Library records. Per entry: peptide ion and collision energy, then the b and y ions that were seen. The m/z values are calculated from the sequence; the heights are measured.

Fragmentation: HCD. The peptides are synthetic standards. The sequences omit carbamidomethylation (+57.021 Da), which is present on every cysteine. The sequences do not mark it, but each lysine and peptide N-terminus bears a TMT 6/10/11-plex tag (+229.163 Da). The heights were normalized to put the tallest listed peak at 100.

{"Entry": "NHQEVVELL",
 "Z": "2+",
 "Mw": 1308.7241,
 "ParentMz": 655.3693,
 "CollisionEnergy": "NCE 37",
 "ions": [[132.102,3,"y1"],[245.186,5,"y2"],[344.213,3,"b1"],[369.690,100,"b4^2"],[419.224,62,"b5^2"],[468.759,11,"b6^2"],[481.272,12,"b2"],[533.280,8,"b7^2"],[609.331,5,"b3"],[738.373,11,"b4"],[837.442,8,"b5"],[936.510,3,"b6"],[1065.553,4,"b7"]]}

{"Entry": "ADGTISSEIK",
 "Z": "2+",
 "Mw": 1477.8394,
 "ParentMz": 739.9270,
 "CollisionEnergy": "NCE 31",
 "ions": [[301.207,27,"b1"],[376.276,61,"y1"],[416.234,100,"b2"],[473.256,10,"b3"],[489.360,44,"y2"],[574.303,29,"b4"],[618.402,5,"y3"],[687.387,36,"b5"],[705.434,18,"y4"],[774.419,14,"b6"],[792.466,55,"y5"],[861.452,5,"b7"],[905.551,19,"y6"],[990.494,41,"b8"],[1006.598,12,"y7"],[1063.620,82,"y8"],[1103.578,33,"b9"],[1178.647,26,"y9"]]}

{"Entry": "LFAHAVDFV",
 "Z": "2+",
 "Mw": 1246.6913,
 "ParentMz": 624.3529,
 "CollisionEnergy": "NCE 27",
 "ions": [[265.155,5,"y2"],[349.713,16,"b4^2"],[380.182,1,"y3"],[385.232,36,"b5^2"],[434.766,24,"b6^2"],[479.250,1,"y4"],[490.323,1,"b2"],[492.279,100,"b7^2"],[550.287,1,"y5"],[561.360,4,"b3"],[565.813,32,"b8^2"],[698.419,6,"b4"],[769.456,5,"b5"],[868.524,3,"b6"],[983.551,2,"b7"]]}

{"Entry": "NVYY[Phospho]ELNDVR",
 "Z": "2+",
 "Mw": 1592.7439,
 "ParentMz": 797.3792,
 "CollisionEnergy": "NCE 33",
 "ions": [[175.119,29,"y1"],[274.187,100,"y2"],[344.213,23,"b1"],[389.214,5,"y3"],[443.282,20,"b2"],[503.257,3,"y4"],[606.345,13,"b3"],[616.341,7,"y5"],[745.384,2,"y6"],[849.375,7,"b4"],[978.417,14,"b5"],[988.414,4,"y7"],[1091.501,6,"b6"],[1151.477,9,"y8"],[1205.544,4,"b7"],[1250.545,5,"y9"],[1320.571,25,"b8"],[1419.640,5,"b9"]]}

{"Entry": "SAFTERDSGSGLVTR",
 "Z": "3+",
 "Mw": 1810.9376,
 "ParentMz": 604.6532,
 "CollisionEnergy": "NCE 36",
 "ions": [[175.119,68,"y1"],[276.167,10,"y2"],[317.202,9,"b1"],[375.235,10,"y3"],[388.239,18,"b2"],[461.253,18,"b6^2"],[488.319,5,"y4"],[518.767,37,"b7^2"],[524.281,40,"y10^2"],[535.308,35,"b3"],[545.341,18,"y5"],[562.283,5,"b8^2"],[588.802,4,"y11^2"],[590.793,4,"b9^2"],[632.373,15,"y6"],[634.309,5,"b10^2"],[636.355,27,"b4"],[639.326,6,"y12^2"],[662.820,61,"b11^2"],[689.394,32,"y7"],[712.860,8,"y13^2"],[719.362,100,"b12^2"],[748.379,18,"y14^2"],[765.398,29,"b5"],[768.896,54,"b13^2"],[776.426,49,"y8"],[819.420,37,"b14^2"],[891.453,38,"y9"],[1324.633,2,"b11"],[1437.717,4,"b12"]]}

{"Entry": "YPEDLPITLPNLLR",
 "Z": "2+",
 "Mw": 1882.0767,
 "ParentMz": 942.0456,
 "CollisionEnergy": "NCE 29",
 "ions": [[175.119,11,"y1"],[288.203,1,"y2"],[393.234,91,"b1"],[401.287,1,"y3"],[490.286,1,"b2"],[612.383,12,"y5"],[619.329,7,"b3"],[725.467,4,"y6"],[734.356,67,"b4"],[745.932,5,"y13^2"],[826.515,6,"y7"],[847.440,22,"b5"],[939.599,2,"y8"],[944.493,1,"b6"],[1036.651,40,"y9"],[1057.577,5,"b7"],[1149.735,65,"y10"],[1158.624,5,"b8"],[1264.762,10,"y11"],[1271.708,13,"b9"],[1393.805,3,"y12"],[1482.804,1,"b11"],[1490.858,100,"y13"],[1595.888,2,"b12"],[1708.972,4,"b13"]]}

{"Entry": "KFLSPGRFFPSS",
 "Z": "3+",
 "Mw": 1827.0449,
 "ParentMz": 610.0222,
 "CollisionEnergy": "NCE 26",
 "ions": [[290.135,53,"y3"],[294.218,38,"b1^2"],[367.752,37,"b2^2"],[424.294,100,"b3^2"],[437.203,10,"y4"],[447.727,8,"y8^2"],[467.810,82,"b4^2"],[622.898,10,"b7^2"],[769.966,23,"b9^2"],[894.447,42,"y8"],[981.479,29,"y9"],[1094.563,13,"y10"],[1241.631,10,"y11"]]}

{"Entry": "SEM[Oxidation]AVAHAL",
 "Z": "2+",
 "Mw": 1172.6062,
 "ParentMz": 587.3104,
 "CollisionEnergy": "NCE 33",
 "ions": [[132.102,1,"y1"],[203.139,4,"y2"],[317.202,1,"b1"],[340.198,37,"y3"],[411.235,13,"y4"],[446.245,4,"b2"],[486.245,100,"b7^2"],[510.303,2,"y5"],[521.763,53,"b8^2"],[581.341,1,"y6"],[593.280,5,"b3"],[664.317,20,"b4"],[763.386,31,"b5"],[834.423,71,"b6"],[971.482,1,"b7"]]}

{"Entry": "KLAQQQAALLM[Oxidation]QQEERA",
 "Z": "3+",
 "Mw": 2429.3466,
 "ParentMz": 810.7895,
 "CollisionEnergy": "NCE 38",
 "ions": [[246.156,15,"y2"],[294.218,14,"b1^2"],[350.760,19,"b2^2"],[375.199,19,"y3"],[386.278,36,"b3^2"],[450.308,48,"b4^2"],[504.241,7,"y4"],[514.337,60,"b5^2"],[578.366,100,"b6^2"],[587.428,15,"b1"],[613.885,89,"b7^2"],[632.300,8,"y5"],[649.403,87,"b8^2"],[700.512,8,"b2"],[705.945,31,"b9^2"],[760.358,12,"y6"],[762.487,7,"b10^2"],[771.549,11,"b3"],[899.608,11,"b4"],[907.394,5,"y7"],[1020.478,4,"y8"],[1027.666,7,"b5"],[1133.562,3,"y9"],[1155.725,3,"b6"],[1204.599,3,"y10"],[1226.762,3,"b7"],[1275.636,2,"y11"],[1297.799,3,"b8"],[1523.967,1,"b10"]]}